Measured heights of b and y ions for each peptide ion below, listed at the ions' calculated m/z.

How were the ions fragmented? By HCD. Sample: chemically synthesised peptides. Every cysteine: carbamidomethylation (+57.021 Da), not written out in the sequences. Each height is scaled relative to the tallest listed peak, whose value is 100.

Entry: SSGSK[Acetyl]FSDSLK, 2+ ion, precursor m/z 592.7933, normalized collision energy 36
147.113 | 24 "y1"
175.071 | 22 "b2"
232.093 | 5 "b3"
260.197 | 11 "y2"
319.125 | 2 "b4"
347.229 | 29 "y3"
433.735 | 13 "y7²⁺"
462.256 | 16 "y4"
477.251 | 5 "y8²⁺"
489.230 | 1 "b5"
505.761 | 1 "y9²⁺"
549.288 | 60 "y5"
696.356 | 100 "y6"
866.462 | 27 "y7"
953.494 | 15 "y8"
1010.515 | 26 "y9"
1097.547 | 2 "y10"

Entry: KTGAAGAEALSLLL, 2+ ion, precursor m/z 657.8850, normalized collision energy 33
132.102 | 19 "y1"
230.150 | 2 "b2"
245.186 | 100 "y2"
343.677 | 5 "b8²⁺"
358.208 | 7 "b4"
358.270 | 3 "y3"
379.196 | 22 "b9²⁺"
435.738 | 12 "b10²⁺"
479.254 | 35 "b11²⁺"
486.267 | 6 "b6"
535.796 | 6 "b12²⁺"
557.304 | 14 "b7"
686.347 | 28 "b8"
757.384 | 52 "b9"
870.468 | 35 "b10"
957.500 | 79 "b11"
1070.584 | 95 "b12"
1183.668 | 7 "b13"

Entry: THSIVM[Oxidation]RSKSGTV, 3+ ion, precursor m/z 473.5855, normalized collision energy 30
110.071 | 6 "imm(H)"
118.086 | 8 "y1"
219.134 | 5 "y2"
239.114 | 68 "b2"
326.146 | 7 "b3"
421.221 | 3 "b7²⁺"
439.230 | 2 "b4"
441.229 | 5 "y8²⁺"
490.763 | 7 "y9²⁺"
528.785 | 1 "b9²⁺"
538.298 | 2 "b5"
547.305 | 10 "y10²⁺"
572.301 | 2 "b10²⁺"
578.314 | 3 "y6"
590.821 | 100 "y11²⁺"
600.811 | 5 "b11²⁺"
651.335 | 4 "b12²⁺"
659.351 | 4 "y12²⁺"
881.451 | 1 "y8"
980.519 | 3 "y9"

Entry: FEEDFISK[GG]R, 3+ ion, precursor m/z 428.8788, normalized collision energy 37
175.119 | 29 "y1"
277.118 | 25 "b2"
406.161 | 5 "b3"
417.257 | 13 "y2"
504.289 | 100 "y3"
521.188 | 10 "b4"
617.373 | 20 "y4"
668.256 | 2 "b5"
764.441 | 6 "y5"
879.468 | 3 "y6"